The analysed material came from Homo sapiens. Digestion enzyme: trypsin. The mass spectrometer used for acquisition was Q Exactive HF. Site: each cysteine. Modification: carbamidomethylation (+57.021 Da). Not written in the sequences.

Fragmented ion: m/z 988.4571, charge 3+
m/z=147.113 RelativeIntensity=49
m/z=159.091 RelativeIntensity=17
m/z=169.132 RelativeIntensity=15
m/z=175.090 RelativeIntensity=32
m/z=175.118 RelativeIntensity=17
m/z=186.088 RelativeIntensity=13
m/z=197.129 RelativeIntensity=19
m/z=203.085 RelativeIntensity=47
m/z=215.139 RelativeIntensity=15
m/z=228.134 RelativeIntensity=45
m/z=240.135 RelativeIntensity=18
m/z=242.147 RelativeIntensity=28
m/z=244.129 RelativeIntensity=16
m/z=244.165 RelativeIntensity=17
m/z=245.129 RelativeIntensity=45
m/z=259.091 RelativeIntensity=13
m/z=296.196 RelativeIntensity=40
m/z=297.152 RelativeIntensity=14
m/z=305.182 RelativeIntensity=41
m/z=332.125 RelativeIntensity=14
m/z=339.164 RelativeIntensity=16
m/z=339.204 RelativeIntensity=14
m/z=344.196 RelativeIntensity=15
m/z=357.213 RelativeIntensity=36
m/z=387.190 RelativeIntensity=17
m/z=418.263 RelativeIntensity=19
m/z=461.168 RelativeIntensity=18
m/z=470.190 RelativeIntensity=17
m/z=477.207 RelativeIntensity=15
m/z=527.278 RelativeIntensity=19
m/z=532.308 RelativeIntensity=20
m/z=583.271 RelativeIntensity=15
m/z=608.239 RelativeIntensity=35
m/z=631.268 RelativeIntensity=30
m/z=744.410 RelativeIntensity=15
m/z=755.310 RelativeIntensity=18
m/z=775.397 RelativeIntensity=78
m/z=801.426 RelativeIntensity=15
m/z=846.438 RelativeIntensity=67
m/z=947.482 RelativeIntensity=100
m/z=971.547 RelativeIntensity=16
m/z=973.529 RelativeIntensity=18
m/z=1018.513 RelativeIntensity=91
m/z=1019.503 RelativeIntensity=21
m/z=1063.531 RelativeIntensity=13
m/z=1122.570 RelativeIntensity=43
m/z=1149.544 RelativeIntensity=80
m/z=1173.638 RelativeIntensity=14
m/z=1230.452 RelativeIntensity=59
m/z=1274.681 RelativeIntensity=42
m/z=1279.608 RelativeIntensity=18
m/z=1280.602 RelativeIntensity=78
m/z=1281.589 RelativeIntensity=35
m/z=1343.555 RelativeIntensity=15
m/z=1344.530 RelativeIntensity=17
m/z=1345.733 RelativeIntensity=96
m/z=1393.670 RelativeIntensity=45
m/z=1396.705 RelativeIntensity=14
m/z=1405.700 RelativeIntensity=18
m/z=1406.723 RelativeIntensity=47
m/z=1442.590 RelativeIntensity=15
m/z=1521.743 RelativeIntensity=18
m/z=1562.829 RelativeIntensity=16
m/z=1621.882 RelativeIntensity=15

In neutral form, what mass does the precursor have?
Take the m/z, subtract 1.00728, multiply what remains by 3, and you get 2962.349 Da.

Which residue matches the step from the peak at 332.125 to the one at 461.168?
Peak-to-peak difference 129.043; matches glutamate (E), residue mass 129.043.

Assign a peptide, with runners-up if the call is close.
{"AMEEFFSDSGELVQIMMATANENLSAK": "99%"}

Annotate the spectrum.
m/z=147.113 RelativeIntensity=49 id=y(1)+
m/z=159.091 RelativeIntensity=17 id=?
m/z=169.132 RelativeIntensity=15 id=?
m/z=175.090 RelativeIntensity=32 id=a(2)+
m/z=175.118 RelativeIntensity=17 id=?
m/z=186.088 RelativeIntensity=13 id=int. AN
m/z=197.129 RelativeIntensity=19 id=?
m/z=203.085 RelativeIntensity=47 id=b(2)+
m/z=215.139 RelativeIntensity=15 id=?
m/z=228.134 RelativeIntensity=45 id=int. VQ
m/z=240.135 RelativeIntensity=18 id=?
m/z=242.147 RelativeIntensity=28 id=int. QI
m/z=244.129 RelativeIntensity=16 id=int. ATA
m/z=244.165 RelativeIntensity=17 id=?
m/z=245.129 RelativeIntensity=45 id=int. IM
m/z=259.091 RelativeIntensity=13 id=int. EE
m/z=296.196 RelativeIntensity=40 id=?
m/z=297.152 RelativeIntensity=14 id=?
m/z=305.182 RelativeIntensity=41 id=y(3)+
m/z=332.125 RelativeIntensity=14 id=b(3)+
m/z=339.164 RelativeIntensity=16 id=?
m/z=339.204 RelativeIntensity=14 id=?
m/z=344.196 RelativeIntensity=15 id=?
m/z=357.213 RelativeIntensity=36 id=?
m/z=387.190 RelativeIntensity=17 id=?
m/z=418.263 RelativeIntensity=19 id=y(4)+
m/z=461.168 RelativeIntensity=18 id=b(4)+
m/z=470.190 RelativeIntensity=17 id=?
m/z=477.207 RelativeIntensity=15 id=?
m/z=527.278 RelativeIntensity=19 id=?
m/z=532.308 RelativeIntensity=20 id=y(5)+
m/z=583.271 RelativeIntensity=15 id=?
m/z=608.239 RelativeIntensity=35 id=b(5)+
m/z=631.268 RelativeIntensity=30 id=?
m/z=744.410 RelativeIntensity=15 id=?
m/z=755.310 RelativeIntensity=18 id=b(6)+
m/z=775.397 RelativeIntensity=78 id=y(7)+
m/z=801.426 RelativeIntensity=15 id=?
m/z=846.438 RelativeIntensity=67 id=y(8)+
m/z=947.482 RelativeIntensity=100 id=y(9)+
m/z=971.547 RelativeIntensity=16 id=?
m/z=973.529 RelativeIntensity=18 id=?
m/z=1018.513 RelativeIntensity=91 id=y(10)+
m/z=1019.503 RelativeIntensity=21 id=?
m/z=1063.531 RelativeIntensity=13 id=?
m/z=1122.570 RelativeIntensity=43 id=?
m/z=1149.544 RelativeIntensity=80 id=y(11)+
m/z=1173.638 RelativeIntensity=14 id=?
m/z=1230.452 RelativeIntensity=59 id=b(11)+
m/z=1274.681 RelativeIntensity=42 id=?
m/z=1279.608 RelativeIntensity=18 id=?
m/z=1280.602 RelativeIntensity=78 id=y(12)+
m/z=1281.589 RelativeIntensity=35 id=?
m/z=1343.555 RelativeIntensity=15 id=b(12)+
m/z=1344.530 RelativeIntensity=17 id=?
m/z=1345.733 RelativeIntensity=96 id=?
m/z=1393.670 RelativeIntensity=45 id=y(13)+
m/z=1396.705 RelativeIntensity=14 id=?
m/z=1405.700 RelativeIntensity=18 id=?
m/z=1406.723 RelativeIntensity=47 id=?
m/z=1442.590 RelativeIntensity=15 id=b(13)+
m/z=1521.743 RelativeIntensity=18 id=y(14)+
m/z=1562.829 RelativeIntensity=16 id=?
m/z=1621.882 RelativeIntensity=15 id=?

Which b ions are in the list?
b2, b3, b4, b5, b6, b11, b12 and b13.